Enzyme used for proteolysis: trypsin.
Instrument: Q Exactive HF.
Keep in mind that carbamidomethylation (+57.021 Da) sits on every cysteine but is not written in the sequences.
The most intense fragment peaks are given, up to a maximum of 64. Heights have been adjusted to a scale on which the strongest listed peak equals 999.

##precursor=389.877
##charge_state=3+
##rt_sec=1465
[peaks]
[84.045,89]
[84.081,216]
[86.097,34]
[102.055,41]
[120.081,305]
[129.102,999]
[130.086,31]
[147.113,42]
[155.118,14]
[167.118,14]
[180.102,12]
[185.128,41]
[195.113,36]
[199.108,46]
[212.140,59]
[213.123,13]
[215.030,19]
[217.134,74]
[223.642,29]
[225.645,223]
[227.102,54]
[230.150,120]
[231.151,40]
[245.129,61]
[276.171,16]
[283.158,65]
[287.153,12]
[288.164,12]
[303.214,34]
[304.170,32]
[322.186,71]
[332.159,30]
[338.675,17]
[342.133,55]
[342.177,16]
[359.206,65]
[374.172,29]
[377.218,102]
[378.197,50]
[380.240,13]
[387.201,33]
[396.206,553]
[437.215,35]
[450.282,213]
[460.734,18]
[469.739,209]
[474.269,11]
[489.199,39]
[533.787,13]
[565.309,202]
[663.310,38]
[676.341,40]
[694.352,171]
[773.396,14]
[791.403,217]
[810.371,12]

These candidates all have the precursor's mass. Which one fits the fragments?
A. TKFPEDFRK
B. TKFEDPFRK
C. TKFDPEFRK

(A)
Matched b and y ion counts: 14 for A, 10 for B and 10 for C.

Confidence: 0.99
Peak labels: [(147.113, "y(1) +K"), (303.214, "y(2) +R"), (450.282, "y(3) +F"), (225.645, "y(3)^2"), (565.309, "y(4) +D"), (283.158, "y(4)^2"), (694.352, "y(5) +E"), (791.403, "y(6) +P"), (396.206, "y(6)^2"), (469.739, "y(7)^2 +F"), (533.787, "y(8)^2 +K"), (230.150, "b(2) +TK"), (377.218, "b(3) +F"), (474.269, "b(4) +P"), (129.102, "y(1)-H2O"), (130.086, "y(1)-NH3"), (217.134, "y(3)-NH3^2"), (676.341, "y(5)-H2O"), (338.675, "y(5)-H2O^2"), (773.396, "y(6)-H2O"), (387.201, "y(6)-H2O^2"), (460.734, "y(7)-H2O^2"), (212.140, "b(2)-H2O"), (213.123, "b(2)-NH3"), (359.206, "b(3)-H2O"), (199.108, "internal-PE-CO"), (227.102, "internal-PE"), (245.129, "internal-FP"), (276.171, "internal-KF"), (374.172, "internal-FPE"), (489.199, "internal-FPED"), (84.045, "immonium E-H2O"), (84.081, "immonium K-NH3"), (102.055, "immonium E"), (120.081, "immonium F")]